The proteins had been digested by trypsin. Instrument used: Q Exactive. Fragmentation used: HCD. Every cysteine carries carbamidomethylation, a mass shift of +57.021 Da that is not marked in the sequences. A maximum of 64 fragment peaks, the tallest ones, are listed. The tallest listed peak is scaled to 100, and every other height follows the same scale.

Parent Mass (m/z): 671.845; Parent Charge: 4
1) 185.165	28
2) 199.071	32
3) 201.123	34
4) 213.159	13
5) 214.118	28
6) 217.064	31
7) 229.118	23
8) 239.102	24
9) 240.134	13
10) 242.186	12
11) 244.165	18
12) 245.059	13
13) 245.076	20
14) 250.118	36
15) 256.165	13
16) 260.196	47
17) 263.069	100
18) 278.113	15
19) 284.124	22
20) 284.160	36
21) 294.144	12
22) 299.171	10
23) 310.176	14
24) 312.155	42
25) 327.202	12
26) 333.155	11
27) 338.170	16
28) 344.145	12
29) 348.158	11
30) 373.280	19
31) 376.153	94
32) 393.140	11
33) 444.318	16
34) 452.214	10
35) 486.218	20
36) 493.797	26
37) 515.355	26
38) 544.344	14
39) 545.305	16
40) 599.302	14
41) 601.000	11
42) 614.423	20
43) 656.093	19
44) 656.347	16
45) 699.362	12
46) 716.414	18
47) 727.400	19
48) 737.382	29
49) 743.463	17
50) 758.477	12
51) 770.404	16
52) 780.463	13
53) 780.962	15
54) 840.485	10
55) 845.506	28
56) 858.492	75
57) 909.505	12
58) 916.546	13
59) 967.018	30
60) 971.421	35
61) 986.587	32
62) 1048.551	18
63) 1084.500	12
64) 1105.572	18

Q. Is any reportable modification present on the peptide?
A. Yes. Modification(s): oxidation on M1.

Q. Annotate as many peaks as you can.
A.
185.165: int(LV-CO)
199.071: b2-CH4SO
201.123: int(DL-CO)
213.159: int(LV)
214.118: int(VN)
229.118: int(DL)
242.186: y2-H2O
245.059: b2-H2O
245.076: int(DE)
250.118: int(NY-CO)
256.165: int(AAL)
260.196: y2
263.069: b2
278.113: int(NY)
299.171: int(NAL)
312.155: b3-CH4SO
327.202: int(LVN)
333.155: int(FNA)
344.145: int(DEV)
348.158: a3
373.280: y3
376.153: b3
393.140: int(NYD)
444.318: y4
493.797: y9++
515.355: y5
614.423: y6
699.362: y18+++
716.414: y13++
737.382: y19+++
743.463: y7
770.404: y20+++
780.463: y14++
780.962: y14++ 13C
840.485: y8-H2O
858.492: y8
909.505: y16++
967.018: y17++
986.587: y9
1048.551: y18++
1105.572: y19++

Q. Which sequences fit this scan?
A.
* M(ox)DLVNYDEEKFNALKDEVAALIK - 99%

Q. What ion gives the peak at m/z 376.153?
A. m/z 376.153 is identified as b3, representing the first 3 residues (MDL), charge 1+.

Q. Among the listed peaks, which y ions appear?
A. y2, y3, y4, y5, y6, y7, y8, y9, y13, y14, y16, y17, y18, y19 and y20.

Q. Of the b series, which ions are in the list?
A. b2 and b3.

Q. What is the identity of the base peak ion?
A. That's b2 at m/z 263.069, in other words the first 2 residues (MD), charge 1+.